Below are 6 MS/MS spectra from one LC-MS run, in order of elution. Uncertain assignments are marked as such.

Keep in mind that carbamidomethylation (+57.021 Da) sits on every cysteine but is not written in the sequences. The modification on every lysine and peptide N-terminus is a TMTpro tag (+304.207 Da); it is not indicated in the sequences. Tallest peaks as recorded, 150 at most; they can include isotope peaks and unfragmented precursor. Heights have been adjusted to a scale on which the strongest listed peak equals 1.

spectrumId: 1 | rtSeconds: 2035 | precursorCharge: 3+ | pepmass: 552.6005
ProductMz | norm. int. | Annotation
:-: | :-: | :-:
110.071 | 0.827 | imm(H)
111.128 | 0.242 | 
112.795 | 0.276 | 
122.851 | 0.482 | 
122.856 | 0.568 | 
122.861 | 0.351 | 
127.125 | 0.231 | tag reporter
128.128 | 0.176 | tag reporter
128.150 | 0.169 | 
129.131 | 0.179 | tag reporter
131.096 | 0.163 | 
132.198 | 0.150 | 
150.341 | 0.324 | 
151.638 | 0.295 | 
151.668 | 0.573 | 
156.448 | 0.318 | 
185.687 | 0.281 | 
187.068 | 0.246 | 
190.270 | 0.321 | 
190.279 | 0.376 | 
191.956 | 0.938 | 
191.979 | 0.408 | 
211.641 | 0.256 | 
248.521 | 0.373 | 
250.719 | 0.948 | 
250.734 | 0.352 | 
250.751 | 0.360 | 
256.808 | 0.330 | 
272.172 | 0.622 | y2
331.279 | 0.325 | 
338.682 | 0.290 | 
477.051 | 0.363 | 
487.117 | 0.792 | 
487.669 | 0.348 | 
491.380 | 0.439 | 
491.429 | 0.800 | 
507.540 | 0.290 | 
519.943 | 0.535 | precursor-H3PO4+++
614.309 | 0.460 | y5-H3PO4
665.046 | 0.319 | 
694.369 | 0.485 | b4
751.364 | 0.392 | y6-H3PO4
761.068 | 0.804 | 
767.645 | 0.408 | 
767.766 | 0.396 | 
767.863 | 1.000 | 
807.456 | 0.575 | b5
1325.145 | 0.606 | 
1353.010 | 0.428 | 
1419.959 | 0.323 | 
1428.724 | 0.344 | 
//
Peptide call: SSQSLHCLS(+79.97)PR (0.60)

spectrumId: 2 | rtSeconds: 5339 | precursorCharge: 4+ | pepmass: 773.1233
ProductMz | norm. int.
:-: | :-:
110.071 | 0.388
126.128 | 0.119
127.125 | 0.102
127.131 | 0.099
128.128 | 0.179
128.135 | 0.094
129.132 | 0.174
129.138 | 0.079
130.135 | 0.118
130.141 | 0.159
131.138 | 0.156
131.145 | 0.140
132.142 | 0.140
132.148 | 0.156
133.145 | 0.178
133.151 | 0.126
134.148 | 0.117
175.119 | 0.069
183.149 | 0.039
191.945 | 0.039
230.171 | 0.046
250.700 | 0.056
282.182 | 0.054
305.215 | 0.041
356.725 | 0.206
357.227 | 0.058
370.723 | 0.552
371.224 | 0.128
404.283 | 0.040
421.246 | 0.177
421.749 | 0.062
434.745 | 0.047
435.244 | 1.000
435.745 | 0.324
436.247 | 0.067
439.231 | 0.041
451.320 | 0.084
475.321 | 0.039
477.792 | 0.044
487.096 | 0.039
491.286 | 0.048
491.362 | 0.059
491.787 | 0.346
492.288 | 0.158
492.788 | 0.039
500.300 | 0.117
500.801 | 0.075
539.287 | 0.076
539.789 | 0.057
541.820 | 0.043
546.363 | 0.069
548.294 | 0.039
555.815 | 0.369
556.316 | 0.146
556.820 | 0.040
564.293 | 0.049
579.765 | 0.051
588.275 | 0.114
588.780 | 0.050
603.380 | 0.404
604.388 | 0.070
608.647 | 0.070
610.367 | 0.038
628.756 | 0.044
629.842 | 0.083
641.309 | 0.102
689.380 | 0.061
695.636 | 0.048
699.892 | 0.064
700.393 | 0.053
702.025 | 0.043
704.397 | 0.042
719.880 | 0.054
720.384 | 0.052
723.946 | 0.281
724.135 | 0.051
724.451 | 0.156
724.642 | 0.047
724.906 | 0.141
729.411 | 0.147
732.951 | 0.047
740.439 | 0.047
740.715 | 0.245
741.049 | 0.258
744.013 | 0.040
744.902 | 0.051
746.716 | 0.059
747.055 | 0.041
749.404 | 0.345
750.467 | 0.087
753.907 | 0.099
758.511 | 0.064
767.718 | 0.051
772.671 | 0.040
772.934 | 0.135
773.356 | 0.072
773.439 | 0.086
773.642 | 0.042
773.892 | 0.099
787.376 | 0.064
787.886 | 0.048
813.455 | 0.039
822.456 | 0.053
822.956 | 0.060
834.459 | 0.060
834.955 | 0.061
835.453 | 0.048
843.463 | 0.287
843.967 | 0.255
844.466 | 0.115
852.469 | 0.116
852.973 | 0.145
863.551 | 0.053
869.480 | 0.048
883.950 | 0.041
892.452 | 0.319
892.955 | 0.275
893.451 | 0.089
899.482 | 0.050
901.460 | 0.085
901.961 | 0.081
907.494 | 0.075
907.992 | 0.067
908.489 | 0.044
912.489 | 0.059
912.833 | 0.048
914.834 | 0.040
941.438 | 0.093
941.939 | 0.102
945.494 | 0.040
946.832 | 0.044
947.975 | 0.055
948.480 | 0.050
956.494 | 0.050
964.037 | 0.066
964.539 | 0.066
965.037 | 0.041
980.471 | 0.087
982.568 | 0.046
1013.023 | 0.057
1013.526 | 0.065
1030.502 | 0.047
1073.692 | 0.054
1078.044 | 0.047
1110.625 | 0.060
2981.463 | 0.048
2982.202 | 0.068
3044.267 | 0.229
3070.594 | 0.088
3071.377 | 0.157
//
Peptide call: unknown

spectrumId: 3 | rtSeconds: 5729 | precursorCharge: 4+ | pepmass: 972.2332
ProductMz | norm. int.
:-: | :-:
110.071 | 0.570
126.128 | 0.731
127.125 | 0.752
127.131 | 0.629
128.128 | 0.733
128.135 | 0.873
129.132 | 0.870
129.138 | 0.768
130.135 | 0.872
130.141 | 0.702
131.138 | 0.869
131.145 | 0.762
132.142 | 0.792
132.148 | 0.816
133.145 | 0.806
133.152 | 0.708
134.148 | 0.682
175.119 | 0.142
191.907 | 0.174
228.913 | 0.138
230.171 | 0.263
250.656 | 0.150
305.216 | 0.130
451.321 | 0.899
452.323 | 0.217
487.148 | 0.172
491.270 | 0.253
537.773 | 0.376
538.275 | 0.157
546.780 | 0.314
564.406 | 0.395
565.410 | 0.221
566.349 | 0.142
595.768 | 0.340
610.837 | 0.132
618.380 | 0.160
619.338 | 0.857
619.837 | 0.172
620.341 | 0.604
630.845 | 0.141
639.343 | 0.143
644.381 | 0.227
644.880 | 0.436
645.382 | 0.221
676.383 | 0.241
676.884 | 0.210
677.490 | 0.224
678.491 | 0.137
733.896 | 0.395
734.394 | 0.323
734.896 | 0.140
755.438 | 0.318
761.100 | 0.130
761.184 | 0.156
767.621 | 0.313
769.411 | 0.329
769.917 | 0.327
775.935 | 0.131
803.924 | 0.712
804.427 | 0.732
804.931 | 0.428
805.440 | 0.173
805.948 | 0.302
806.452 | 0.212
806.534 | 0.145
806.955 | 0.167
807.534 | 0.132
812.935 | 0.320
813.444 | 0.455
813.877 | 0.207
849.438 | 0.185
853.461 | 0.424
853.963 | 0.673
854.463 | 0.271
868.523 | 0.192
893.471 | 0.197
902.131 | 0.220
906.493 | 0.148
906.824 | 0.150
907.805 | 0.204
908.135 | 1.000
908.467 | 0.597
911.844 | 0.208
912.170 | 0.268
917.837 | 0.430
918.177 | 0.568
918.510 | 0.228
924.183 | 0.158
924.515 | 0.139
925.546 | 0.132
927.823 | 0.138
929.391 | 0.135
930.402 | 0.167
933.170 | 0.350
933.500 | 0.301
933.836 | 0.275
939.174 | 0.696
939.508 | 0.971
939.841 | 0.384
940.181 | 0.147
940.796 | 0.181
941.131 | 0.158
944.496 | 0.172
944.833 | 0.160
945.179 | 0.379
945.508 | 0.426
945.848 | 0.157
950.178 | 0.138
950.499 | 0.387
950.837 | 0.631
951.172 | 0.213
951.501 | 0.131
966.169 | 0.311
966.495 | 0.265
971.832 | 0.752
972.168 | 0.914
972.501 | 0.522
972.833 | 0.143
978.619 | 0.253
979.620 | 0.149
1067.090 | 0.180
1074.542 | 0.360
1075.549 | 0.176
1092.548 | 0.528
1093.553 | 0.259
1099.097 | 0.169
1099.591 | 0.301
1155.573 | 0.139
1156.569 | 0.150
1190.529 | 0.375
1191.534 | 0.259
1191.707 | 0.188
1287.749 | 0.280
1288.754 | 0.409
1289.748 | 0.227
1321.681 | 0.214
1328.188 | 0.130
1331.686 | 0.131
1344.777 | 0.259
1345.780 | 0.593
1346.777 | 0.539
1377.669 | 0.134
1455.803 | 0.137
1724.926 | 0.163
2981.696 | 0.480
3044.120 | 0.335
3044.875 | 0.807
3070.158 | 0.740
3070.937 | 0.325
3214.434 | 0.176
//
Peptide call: none found

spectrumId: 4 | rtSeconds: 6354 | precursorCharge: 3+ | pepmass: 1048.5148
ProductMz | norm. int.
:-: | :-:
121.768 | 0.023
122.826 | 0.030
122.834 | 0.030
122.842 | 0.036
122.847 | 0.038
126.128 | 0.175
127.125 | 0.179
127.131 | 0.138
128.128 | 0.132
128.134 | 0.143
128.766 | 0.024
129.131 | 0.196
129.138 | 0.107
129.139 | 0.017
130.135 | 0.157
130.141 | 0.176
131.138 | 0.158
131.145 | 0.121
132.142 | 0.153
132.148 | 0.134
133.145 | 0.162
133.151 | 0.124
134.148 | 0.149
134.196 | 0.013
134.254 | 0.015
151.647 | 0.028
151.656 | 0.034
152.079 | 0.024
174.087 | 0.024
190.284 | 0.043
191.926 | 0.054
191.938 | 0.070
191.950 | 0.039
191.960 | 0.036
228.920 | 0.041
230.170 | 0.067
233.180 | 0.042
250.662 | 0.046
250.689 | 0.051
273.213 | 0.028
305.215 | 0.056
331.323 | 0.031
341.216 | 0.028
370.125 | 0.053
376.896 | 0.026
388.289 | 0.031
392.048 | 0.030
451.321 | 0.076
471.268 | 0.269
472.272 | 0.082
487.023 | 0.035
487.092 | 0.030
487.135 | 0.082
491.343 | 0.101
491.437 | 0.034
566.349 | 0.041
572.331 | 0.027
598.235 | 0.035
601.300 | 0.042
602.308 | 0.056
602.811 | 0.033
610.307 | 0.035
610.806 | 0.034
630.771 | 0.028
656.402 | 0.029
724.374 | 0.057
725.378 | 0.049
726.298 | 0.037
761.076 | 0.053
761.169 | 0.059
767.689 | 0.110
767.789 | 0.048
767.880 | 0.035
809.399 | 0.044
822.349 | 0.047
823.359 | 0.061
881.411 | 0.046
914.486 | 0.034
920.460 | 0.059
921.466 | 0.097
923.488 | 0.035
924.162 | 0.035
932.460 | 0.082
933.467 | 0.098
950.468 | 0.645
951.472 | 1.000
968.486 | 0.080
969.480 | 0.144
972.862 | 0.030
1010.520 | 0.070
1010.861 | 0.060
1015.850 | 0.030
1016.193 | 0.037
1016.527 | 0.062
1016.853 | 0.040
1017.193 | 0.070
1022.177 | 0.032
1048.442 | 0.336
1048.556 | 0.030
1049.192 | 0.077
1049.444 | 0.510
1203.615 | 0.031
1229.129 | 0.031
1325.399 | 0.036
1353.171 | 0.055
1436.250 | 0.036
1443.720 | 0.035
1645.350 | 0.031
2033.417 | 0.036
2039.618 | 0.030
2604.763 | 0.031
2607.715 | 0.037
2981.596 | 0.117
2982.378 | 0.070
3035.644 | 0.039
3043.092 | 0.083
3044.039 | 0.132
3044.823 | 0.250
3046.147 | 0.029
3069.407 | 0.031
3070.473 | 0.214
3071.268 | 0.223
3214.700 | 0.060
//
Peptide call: no confident match

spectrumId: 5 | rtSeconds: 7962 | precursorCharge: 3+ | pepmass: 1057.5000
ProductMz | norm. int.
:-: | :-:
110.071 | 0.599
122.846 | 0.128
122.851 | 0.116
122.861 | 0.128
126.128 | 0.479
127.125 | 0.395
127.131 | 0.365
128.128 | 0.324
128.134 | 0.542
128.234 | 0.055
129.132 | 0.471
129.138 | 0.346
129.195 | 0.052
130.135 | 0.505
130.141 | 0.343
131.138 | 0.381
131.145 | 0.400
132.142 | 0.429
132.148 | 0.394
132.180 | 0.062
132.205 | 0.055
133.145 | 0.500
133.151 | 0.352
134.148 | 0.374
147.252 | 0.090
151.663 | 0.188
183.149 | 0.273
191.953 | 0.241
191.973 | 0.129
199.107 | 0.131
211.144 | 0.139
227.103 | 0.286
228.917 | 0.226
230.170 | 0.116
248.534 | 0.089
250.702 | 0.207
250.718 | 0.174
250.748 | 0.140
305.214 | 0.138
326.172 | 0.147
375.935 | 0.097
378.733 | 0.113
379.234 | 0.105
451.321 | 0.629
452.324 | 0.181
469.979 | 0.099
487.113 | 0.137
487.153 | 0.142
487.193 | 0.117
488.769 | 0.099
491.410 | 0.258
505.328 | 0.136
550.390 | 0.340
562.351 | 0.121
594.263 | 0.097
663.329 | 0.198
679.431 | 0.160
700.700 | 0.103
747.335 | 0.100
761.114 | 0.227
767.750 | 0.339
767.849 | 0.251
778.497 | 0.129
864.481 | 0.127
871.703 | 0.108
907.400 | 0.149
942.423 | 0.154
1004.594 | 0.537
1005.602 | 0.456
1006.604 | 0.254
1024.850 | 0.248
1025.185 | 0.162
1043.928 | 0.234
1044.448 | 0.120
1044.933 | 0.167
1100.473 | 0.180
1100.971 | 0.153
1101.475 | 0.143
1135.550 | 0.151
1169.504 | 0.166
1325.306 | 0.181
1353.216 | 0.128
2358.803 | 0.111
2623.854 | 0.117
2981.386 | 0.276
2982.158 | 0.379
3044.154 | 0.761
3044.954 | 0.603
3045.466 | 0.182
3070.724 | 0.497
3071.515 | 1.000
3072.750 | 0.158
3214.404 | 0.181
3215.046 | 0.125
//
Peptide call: unidentified

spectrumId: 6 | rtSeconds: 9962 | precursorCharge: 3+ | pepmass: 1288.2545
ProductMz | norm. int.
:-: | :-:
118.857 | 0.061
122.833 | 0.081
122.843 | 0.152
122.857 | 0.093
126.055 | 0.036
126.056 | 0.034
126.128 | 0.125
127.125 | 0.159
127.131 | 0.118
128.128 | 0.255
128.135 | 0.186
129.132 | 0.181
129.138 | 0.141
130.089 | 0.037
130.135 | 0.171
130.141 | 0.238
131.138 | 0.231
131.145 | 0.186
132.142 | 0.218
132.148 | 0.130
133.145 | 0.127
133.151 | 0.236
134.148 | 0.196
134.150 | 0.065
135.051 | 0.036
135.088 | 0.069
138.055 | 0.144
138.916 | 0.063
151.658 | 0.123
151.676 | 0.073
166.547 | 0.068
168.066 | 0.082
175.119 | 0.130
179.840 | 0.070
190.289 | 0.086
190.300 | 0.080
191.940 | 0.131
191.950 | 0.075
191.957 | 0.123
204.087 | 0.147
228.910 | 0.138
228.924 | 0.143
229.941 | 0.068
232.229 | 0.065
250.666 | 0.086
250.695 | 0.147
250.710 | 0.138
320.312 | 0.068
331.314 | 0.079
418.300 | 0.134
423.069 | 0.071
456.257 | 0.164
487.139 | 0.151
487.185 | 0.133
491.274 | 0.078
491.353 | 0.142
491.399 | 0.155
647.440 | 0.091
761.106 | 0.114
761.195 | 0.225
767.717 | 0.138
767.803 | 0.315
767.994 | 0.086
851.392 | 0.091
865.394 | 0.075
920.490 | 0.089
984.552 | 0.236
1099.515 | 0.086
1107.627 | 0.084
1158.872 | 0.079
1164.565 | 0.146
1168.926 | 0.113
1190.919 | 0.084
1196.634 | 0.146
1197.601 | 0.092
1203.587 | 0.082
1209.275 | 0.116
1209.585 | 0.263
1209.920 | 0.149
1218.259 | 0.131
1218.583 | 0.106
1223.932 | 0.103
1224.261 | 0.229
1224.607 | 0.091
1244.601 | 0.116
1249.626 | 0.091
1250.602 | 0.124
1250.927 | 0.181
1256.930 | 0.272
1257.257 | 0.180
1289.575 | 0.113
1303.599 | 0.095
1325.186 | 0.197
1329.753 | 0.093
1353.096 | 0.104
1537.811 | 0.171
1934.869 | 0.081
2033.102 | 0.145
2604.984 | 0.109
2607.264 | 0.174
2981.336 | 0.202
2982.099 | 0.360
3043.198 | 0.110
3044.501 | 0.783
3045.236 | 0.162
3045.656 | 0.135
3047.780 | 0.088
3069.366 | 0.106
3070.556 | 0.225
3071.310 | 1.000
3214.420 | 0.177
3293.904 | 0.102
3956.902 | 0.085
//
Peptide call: no confident match

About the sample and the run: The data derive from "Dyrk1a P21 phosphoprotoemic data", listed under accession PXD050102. The sample comes from Mus musculus. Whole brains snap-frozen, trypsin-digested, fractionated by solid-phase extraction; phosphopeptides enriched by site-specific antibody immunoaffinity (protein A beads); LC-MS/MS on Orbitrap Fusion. Recorded for this sample: material: whole brain; time: postnatal day 21; extract: phosphopeptide immunoaffinity enrichment. Protease used: trypsin. Mass spectrometer Orbitrap Fusion, fragmentation HCD.